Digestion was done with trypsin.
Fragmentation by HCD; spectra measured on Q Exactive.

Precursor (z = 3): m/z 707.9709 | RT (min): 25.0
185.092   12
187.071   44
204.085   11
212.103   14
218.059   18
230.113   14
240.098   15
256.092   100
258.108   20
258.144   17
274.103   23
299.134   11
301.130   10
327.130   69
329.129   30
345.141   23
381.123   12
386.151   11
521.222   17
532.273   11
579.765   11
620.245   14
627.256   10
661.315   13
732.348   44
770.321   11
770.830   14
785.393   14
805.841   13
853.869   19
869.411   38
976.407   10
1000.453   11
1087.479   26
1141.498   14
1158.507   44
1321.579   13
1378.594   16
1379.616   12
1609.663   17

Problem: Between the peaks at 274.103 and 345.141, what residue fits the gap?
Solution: Observed difference: 71.038. Matching residue: alanine (A). Residue mass: 71.037.

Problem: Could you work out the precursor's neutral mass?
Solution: The expression (m/z − 1.00728) × 3 evaluates to 2120.891 Da.

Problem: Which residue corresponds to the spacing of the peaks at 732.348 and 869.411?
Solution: gap=137.063; residue=histidine (H); residue mass=137.059

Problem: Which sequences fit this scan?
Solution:
- DASAAPAC(cam)GYASMHAEQQEK (high, 99%)

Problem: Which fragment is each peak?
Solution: y(4) at 532.273, y(5) at 661.315, y(6) at 732.348, y(7) at 869.411, y(8) at 1000.453, y(9) at 1087.479, y(10) at 1158.507, y(10)²⁺ at 579.765, y(11) at 1321.579, y(12) at 1378.594, y(14) at 1609.663, y(15)²⁺ at 853.869, b(2) at 187.071, b(3) at 274.103, b(4) at 345.141, y(2)-H2O at 258.144, y(10)-NH3 at 1141.498, b(3)-H2O at 256.092, b(4)-H2O at 327.130, ASA-H2O internal at 212.103, C(cam)G internal at 218.059, ASA internal at 230.113, EQ-H2O internal at 240.098, EQ internal at 258.108, PAC(cam) internal at 329.129, C(cam)GY internal at 381.123, PAC(cam)G internal at 386.151, PAC(cam)GYA internal at 620.245

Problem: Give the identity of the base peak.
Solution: The peak at m/z 256.092 is b(3)-H2O: the first 3 residues (DAS), charge 1+ after loss of water.